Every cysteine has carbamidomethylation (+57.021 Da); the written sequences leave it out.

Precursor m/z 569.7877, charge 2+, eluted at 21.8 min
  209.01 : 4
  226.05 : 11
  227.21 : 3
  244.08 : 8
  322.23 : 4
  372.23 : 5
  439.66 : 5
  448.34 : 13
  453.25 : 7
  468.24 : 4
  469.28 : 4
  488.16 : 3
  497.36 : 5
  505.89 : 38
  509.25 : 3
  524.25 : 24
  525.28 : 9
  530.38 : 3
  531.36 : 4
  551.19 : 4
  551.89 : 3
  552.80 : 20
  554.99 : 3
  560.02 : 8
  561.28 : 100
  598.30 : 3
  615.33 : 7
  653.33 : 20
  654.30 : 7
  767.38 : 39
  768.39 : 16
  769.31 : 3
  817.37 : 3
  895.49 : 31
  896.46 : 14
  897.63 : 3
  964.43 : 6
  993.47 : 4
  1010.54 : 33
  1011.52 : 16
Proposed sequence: KDKNEAMFR - 99%
Chemical formula: C48H79N15O15S
Monoisotopic mass: 1137.5601 Da
Precursor error: +0.7 ppm
Matched intensity: 85%
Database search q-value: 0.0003
Protein match: Leucine dehydrogenase (HNR31_000140, A0A7V9Z3N7)
Location: 89-97
Organism: Thermaerobacillus caldiproteolyticus
Precursor neutral mass: 1137.561 Da
Order taken from the database: none
Marked peaks: 226.05 b2-H2O | 244.08 b2 | 322.23 y2 | 372.23 b3 | 448.34 y7++ | 453.25 y3 | 468.24 b4-H2O | 469.28 b4-NH3 | 505.89 y8++ | 524.25 y4 | 525.28 y4 M+1 | 561.28 parent-H2O++ | 598.30 b5-NH3 | 615.33 b5 | 653.33 y5 | 654.30 y5 M+1 | 767.38 y6 | 768.39 y6 M+1 | 817.37 b7 | 895.49 y7 | 896.46 y7 M+1 | 964.43 b8 | 993.47 y8-NH3 | 1010.54 y8 | 1011.52 y8 M+1

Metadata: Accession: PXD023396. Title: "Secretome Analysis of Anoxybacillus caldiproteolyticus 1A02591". The material is from Thermaerobacillus caldiproteolyticus. The proteins had been digested by trypsin. Spectra were acquired by CID fragmentation; the instrument was LTQ Orbitrap Elite. Fragment masses are of low resolution, good to about 0.5 m/z.